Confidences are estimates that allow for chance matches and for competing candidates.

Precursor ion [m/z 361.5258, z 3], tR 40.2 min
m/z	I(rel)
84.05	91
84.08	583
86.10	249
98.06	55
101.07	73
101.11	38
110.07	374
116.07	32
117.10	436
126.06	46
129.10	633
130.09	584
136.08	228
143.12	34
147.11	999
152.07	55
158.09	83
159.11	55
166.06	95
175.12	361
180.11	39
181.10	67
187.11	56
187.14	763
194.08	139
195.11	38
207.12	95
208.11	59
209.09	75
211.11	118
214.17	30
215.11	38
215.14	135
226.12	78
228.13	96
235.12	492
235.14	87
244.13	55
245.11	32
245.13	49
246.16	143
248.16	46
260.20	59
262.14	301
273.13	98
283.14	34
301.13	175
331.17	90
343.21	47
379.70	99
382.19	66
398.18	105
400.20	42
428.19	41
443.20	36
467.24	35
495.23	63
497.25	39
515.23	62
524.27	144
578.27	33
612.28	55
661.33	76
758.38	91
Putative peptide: VQPPHYVDK
Reliability: very strong, 99%
Modified residues: none
Error: -0.1 ppm
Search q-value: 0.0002
Organism: Staphylococcus aureus
Precursor neutral mass: 1081.556 Da
Residues the ladder does not order: V1-Q2, Y6-V7
Assignments: 84.05 = Q-NH3 immonium; 84.08 = K-NH3 immonium; 101.07 = Q immonium; 101.11 = K immonium; 110.07 = H immonium; 129.10 = y1-H2O; 130.09 = y1-NH3; 136.08 = Y immonium; 147.11 = y1; 211.11 = b2-NH3; 228.13 = b2; 244.13 = y2-H2O; 245.11 = y2-NH3; 262.14 = y2; 331.17 = y5²⁺; 379.70 = y6²⁺; 398.18 = int(PHY); 400.20 = int(HYV); 495.23 = int(PPHY); 497.25 = int(PHYV); 515.23 = int(HYVD); 524.27 = y4; 612.28 = int(PHYVD); 661.33 = y5; 758.38 = y6

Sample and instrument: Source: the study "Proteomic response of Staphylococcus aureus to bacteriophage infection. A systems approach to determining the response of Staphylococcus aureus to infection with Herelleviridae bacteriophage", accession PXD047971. The sample is from Staphylococcus aureus. Enzyme used for proteolysis: trypsin. These spectra were measured on Q Exactive HF.